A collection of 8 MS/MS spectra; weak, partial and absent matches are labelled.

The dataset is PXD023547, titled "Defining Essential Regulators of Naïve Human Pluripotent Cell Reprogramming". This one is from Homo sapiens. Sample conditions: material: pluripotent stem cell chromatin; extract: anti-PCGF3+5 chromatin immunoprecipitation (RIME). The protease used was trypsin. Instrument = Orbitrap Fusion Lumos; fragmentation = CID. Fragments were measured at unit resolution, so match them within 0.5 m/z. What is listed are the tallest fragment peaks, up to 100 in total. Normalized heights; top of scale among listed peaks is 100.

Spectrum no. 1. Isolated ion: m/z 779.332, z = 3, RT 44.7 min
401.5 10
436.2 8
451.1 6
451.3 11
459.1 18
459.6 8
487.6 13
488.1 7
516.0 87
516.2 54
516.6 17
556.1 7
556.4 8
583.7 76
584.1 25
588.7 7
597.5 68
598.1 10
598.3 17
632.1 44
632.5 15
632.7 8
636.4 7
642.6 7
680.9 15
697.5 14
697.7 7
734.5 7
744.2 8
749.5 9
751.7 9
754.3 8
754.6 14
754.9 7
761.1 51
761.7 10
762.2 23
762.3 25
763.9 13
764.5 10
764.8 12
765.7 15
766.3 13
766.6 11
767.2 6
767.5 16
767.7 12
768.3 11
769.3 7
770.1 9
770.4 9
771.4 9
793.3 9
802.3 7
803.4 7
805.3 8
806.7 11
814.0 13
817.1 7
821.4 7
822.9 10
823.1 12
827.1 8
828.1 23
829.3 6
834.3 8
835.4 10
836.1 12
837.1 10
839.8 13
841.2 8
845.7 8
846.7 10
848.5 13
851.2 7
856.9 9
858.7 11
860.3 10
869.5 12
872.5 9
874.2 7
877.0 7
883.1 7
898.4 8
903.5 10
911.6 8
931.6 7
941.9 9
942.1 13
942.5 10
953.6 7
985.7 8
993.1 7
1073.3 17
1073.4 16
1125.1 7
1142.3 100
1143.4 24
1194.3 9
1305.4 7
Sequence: [TMTpro]-GGHMDDGGYS[Dehydrated]MNFNMSSSR
Est. probability: 90%
Precursor neutral mass: 2334.974 Da
Order not shown by the fragments: G1-H3, M4-D5, N14-M15, S16-R19
Fragment matches: 401.5 (b5^2); 436.2 (y4); 459.1 (b6^2); 487.6 (b7^2); 516.0 (b8^2); 556.1 (b3); 597.5 (b9^2); 632.1 (b10^2); 680.9 (y6); 697.5 (b11^2); 754.6 (b12^2); 767.7 (y14^2); 802.3 (b5); 828.1 (y7); 829.3 (y7 iso1); 942.1 (y8); 1073.3 (y9); 1142.3 (y10); 1143.4 (y10 iso1); 1194.3 (b9); 1305.4 (y11)

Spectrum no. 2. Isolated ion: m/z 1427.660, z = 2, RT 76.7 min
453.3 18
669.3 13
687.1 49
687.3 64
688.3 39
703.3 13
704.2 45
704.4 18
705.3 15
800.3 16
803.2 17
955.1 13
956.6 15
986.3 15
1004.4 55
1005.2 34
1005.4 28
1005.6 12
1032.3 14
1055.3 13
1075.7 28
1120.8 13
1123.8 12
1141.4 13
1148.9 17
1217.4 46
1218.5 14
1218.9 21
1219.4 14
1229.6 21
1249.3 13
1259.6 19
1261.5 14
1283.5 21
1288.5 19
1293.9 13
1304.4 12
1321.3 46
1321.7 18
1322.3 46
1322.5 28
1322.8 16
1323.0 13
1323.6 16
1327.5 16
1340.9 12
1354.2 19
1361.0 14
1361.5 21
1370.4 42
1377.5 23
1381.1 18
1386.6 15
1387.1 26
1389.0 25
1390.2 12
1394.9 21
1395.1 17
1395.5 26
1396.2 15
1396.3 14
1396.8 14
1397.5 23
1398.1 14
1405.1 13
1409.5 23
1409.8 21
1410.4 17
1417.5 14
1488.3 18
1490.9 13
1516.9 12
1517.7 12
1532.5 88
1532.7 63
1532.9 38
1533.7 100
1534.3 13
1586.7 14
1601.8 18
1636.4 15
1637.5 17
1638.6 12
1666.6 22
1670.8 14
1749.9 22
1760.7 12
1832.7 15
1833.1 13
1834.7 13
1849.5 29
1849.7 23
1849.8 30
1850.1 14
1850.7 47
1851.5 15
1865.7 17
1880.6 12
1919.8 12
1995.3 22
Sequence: [TMTpro]-FHDK[Glutaryl]RDAEDAMDAMDGAVLDGR selected as M+1
Est. probability: 30%
Other candidates: anything else 70%
Precursor neutral mass: 2853.305 Da (M+1 peak)
Fragment matches: 669.3 (y7-H2O); 687.3 (y7); 704.2 (b3); 986.3 (y10-H2O); 1004.4 (y10); 1217.4 (b6); 1218.5 (b6 iso1); 1288.5 (b7); 1304.4 (y13-NH3); 1321.3 (y13); 1417.5 (b8); 1532.5 (b9); 1586.7 (b10-NH3); 1636.4 (y16); 1637.5 (y16 iso1); 1832.7 (b12-NH3); 1849.8 (b12)

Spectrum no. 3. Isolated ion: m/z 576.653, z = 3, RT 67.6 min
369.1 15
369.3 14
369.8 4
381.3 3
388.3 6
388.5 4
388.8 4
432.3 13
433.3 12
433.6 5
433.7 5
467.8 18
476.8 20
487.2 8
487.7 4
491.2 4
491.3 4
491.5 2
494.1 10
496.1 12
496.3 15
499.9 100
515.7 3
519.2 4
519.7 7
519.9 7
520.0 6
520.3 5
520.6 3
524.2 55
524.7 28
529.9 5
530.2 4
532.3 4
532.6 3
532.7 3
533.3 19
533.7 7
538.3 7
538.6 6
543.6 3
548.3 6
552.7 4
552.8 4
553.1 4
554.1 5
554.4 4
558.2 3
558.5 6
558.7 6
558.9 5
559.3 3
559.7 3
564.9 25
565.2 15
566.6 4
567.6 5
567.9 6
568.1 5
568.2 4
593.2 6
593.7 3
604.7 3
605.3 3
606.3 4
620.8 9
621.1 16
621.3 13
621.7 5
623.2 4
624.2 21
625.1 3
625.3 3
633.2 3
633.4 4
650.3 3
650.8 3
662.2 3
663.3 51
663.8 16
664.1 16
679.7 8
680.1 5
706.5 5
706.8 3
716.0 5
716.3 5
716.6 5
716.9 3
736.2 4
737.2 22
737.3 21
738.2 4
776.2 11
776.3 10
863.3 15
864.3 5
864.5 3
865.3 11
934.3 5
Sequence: [TMTpro]-Q[Deamidated]RFGASLGSLSSGR
Est. probability: 80%
Other candidates: anything else 20%
Precursor neutral mass: 1726.937 Da
Fragment matches: 369.1 (b3^2); 432.3 (y9^2 or y13^3); 467.8 (y10^2); 476.8 (b6^2); 496.3 (y11^2); 519.2 (y5); 524.2 (b7-H2O^2); 533.3 (b7^2); 663.3 (y7); 737.2 (b3); 776.2 (y8 or b4-H2O); 863.3 (y9); 864.3 (y9 iso1); 865.3 (b5)

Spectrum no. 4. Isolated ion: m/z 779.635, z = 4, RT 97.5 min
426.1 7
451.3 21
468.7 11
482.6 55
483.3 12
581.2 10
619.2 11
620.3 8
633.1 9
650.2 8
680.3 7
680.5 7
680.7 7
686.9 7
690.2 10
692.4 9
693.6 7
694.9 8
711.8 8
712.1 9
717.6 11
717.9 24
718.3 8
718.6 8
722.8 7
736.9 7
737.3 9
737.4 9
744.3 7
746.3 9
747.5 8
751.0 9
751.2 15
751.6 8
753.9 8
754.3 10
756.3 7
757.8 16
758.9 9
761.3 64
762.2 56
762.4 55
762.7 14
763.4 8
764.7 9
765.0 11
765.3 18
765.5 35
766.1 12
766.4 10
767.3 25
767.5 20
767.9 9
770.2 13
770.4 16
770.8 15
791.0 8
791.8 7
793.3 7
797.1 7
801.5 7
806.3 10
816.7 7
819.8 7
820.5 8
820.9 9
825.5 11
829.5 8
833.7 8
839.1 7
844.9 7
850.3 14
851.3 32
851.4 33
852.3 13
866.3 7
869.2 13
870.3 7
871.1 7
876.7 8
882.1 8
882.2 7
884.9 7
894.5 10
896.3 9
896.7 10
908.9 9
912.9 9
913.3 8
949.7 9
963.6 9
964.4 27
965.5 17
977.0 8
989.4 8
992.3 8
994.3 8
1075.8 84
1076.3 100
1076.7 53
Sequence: [TMTpro]-LYVGNIPFGITEEAM[Oxidation]MDFFNAQMR selected as M+1
Est. probability: 15%
Other candidates: [TMTpro]-LYVGNIPFGITEEAMM[Oxidation]DFFNAQMR selected as M+1 15%; anything else 70%
The doubt is over which residue is modified.
Precursor neutral mass: 3114.511 Da (M+1 peak)
Fragment matches, taking the likeliest candidate: 581.2 (b2); 619.2 (y5); 680.3 (b3); 737.4 (b4); 753.9 (y12^2); 851.4 (b5); 852.3 (b5 iso1); 913.3 (y7); 964.4 (b6); 965.5 (b6 iso1); 1076.3 (y18^2)

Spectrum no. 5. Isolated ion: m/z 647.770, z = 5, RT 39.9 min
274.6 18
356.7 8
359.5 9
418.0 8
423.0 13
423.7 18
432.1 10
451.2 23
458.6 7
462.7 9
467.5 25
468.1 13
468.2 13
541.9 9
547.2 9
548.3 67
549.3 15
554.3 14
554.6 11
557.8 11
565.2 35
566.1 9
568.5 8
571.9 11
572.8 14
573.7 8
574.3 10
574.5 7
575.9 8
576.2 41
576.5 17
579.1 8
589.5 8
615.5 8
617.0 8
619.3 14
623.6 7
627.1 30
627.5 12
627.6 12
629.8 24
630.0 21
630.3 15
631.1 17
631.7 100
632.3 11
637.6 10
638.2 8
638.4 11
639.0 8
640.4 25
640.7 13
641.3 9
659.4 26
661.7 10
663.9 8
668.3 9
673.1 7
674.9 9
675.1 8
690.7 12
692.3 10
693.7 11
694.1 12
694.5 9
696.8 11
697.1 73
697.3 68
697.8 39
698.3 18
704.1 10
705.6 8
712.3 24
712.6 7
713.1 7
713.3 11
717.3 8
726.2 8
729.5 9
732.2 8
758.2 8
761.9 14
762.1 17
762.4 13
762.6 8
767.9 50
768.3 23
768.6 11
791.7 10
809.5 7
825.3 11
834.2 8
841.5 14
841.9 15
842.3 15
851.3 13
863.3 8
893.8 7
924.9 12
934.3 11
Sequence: [TMTpro]-LN[Deamidated]DSQAPK[TMTpro]ADAQQNK[TMTpro]FNK[TMTpro]
Est. probability: 65%
Other candidates: [TMTpro]-LNDSQ[Deamidated]APK[TMTpro]ADAQQNK[TMTpro]FNK[TMTpro] 25%
The doubt is over which residue is modified.
Precursor neutral mass: 3233.814 Da
Fragment matches, taking the likeliest candidate: 451.2 (y1); 548.3 (y2-NH3); 549.3 (y2-NH3 iso1); 565.2 (y2); 566.1 (y2 iso1); 712.3 (y3); 717.3 (b4-H2O); 767.9 (b9^2 or y12^3); 825.3 (b10^2); 834.2 (y14^3); 863.3 (b5); 924.9 (b12^2)

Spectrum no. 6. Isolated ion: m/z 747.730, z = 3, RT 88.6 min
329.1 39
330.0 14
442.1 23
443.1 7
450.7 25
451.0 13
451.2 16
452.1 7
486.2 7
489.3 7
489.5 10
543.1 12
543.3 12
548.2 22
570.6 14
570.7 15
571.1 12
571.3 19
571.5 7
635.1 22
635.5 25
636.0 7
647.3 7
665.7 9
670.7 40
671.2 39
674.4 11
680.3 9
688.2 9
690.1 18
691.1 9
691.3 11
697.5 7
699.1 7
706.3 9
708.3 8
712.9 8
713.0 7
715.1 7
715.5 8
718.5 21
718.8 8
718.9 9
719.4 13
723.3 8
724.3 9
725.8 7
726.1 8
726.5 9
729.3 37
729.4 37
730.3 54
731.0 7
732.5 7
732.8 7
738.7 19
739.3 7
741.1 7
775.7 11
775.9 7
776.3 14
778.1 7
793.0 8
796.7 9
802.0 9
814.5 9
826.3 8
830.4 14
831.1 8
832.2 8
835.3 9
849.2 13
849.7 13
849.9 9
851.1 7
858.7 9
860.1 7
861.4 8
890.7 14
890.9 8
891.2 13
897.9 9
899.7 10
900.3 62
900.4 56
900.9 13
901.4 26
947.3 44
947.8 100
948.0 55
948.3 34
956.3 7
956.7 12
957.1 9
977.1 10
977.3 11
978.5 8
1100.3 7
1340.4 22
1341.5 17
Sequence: [TMTpro]-FSQYFYEAPIFTIPGR selected as M+1
Est. probability: 90%
Precursor neutral mass: 2240.168 Da (M+1 peak)
Order not shown by the fragments: F1-S2, Q3-Y4, P9-I10, P14-R16
Fragment matches: 329.1 (y3); 442.1 (y4); 443.1 (y4 iso1); 450.7 (y8^2); 486.2 (y9^2); 543.1 (y5); 670.7 (b8^2); 690.1 (y6); 691.1 (y6 iso1); 775.7 (b10^2); 830.4 (b4); 849.2 (b11^2); 851.1 (y14^2); 890.9 (b12-H2O^2); 900.3 (y8); 947.3 (b13-H2O^2); 956.3 (b13^2); 977.3 (b5); 978.5 (b5 iso1); 1100.3 (y10); 1340.4 (b8); 1341.5 (b8 iso1)

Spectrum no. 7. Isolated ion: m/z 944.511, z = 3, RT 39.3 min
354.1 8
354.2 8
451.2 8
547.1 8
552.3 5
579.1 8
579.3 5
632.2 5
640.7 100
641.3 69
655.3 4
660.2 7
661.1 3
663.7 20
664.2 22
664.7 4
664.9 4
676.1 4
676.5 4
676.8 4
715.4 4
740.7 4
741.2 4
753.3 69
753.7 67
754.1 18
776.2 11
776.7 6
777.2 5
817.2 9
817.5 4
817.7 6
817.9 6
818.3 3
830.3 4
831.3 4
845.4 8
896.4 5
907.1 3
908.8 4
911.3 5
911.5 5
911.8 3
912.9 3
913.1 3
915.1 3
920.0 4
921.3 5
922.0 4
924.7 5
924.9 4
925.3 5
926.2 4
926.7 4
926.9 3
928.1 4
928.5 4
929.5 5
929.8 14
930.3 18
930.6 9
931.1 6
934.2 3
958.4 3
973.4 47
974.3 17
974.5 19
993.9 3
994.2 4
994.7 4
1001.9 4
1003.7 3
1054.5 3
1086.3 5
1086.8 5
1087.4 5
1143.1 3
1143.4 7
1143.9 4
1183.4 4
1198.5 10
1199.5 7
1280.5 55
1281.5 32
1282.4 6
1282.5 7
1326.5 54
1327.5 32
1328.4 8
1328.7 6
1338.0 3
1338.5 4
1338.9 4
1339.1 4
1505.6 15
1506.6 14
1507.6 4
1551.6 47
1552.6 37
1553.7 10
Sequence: [TMTpro]-K[Glutaryl]IGQQPQQPGAPPQQDYTK[TMTpro]
Est. probability: 90%
Precursor neutral mass: 2830.511 Da
Order not shown by the fragments: G3-Q4, P6-Q7, P9-G10, P13-Q14
Fragment matches: 451.2 (y1); 547.1 (b1); 552.3 (y2); 640.7 (y8^2); 660.2 (b2); 661.1 (b2 iso1); 664.2 (b8^2); 715.4 (y3); 740.7 (b10^2); 753.3 (y11^2); 776.2 (b11^2); 817.2 (y12^2); 830.3 (y4); 845.4 (b4); 930.3 (y14^2); 958.4 (y5); 973.4 (b5); 974.3 (b5 iso1); 993.9 (y15^2); 1143.1 (y18^2); 1183.4 (y7); 1198.5 (b7); 1199.5 (b7 iso1); 1280.5 (y8); 1281.5 (y8 iso1); 1326.5 (b8); 1327.5 (b8 iso1); 1505.6 (y11); 1506.6 (y11 iso1); 1551.6 (b11); 1552.6 (b11 iso1)

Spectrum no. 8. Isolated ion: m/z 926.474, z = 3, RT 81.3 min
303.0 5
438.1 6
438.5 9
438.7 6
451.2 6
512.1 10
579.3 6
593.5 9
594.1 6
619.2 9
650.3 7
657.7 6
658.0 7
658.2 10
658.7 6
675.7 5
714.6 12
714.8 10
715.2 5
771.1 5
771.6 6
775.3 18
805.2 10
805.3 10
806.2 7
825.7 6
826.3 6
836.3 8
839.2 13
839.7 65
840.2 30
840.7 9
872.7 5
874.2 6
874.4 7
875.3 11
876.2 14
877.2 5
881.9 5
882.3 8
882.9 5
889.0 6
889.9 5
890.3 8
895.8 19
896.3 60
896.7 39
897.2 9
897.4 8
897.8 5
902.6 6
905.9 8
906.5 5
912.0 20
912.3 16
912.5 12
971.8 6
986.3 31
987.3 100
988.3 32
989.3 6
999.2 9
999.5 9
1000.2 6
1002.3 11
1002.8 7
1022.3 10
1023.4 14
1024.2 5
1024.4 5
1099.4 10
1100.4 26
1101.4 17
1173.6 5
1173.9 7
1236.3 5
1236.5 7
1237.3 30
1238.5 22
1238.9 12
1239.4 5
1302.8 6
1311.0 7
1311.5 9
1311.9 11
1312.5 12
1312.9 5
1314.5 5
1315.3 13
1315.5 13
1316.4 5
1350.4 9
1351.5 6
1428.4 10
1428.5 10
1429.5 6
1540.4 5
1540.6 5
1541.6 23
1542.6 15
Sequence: [TMTpro]-EQQN[Deamidated]AFYEILHLPNLTEEQR
Est. probability: 65%
Other candidates: [TMTpro]-EQ[Deamidated]QNAFYEILHLPNLTEEQR 15%; [TMTpro]-EQQ[Deamidated]NAFYEILHLPNLTEEQR 15%
The doubt is over which residue is modified.
Precursor neutral mass: 2776.400 Da
Fragment matches, taking the likeliest candidate: 303.0 (y2); 512.1 (b6^2); 619.2 (y10^2); 658.2 (b8^2 or y16^3); 714.8 (b9^2); 775.3 (y6); 805.3 (b4); 839.7 (b11^2); 876.2 (b5); 877.2 (b5 iso1); 896.3 (b12^2); 986.3 (y8); 987.3 (y16^2); 1002.3 (b14^2); 1023.4 (b6); 1024.2 (b6 iso1); 1099.4 (y9); 1173.6 (b17^2); 1236.5 (y10); 1315.3 (b8); 1428.5 (b9); 1429.5 (b9 iso1); 1541.6 (b10); 1542.6 (b10 iso1)